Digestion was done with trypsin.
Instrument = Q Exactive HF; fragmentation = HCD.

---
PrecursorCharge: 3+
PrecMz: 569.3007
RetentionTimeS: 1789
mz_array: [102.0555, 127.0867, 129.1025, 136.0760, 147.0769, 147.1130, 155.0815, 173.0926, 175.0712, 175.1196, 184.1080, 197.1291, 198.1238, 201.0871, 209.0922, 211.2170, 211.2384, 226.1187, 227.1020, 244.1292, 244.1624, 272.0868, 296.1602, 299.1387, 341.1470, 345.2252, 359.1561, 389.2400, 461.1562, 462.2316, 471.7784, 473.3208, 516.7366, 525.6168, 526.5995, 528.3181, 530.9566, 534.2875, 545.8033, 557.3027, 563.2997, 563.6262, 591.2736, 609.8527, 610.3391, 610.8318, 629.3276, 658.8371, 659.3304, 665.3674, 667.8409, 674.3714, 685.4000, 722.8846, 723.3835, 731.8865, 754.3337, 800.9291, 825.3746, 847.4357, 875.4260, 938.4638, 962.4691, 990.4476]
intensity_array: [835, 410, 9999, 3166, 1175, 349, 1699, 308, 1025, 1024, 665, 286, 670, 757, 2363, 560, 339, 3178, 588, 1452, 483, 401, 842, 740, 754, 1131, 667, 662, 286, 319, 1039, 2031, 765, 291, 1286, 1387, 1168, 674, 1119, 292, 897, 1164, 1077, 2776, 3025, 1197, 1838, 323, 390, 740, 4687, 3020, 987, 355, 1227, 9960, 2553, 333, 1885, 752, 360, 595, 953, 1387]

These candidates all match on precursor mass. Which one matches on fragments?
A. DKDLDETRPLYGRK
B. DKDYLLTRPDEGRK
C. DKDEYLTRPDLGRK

Selected: C, DKDEYLTRPDLGRK. Matched ions (b and y): 5 for A, 5 for B and 10 for C.

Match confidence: 99%
What each peak is:
- 147.1130: y1
- 473.3208: y4
- 685.4000: y6
- 471.7784: y8^2
- 528.3181: y9^2
- 609.8527: y10^2
- 674.3714: y11^2
- 731.8865: y12^2
- 530.9566: y13^3
- 244.1292: b2
- 359.1561: b3
- 129.1025: y1-18
- 665.3674: y11-18^2
- 722.8846: y12-18^2
- 226.1187: b2-18
- 227.1020: b2-17
- 341.1470: b3-18
- 563.2997: precursor-18^3
- 563.6262: precursor-17^3
- 102.0555: E immonium
- 136.0760: Y immonium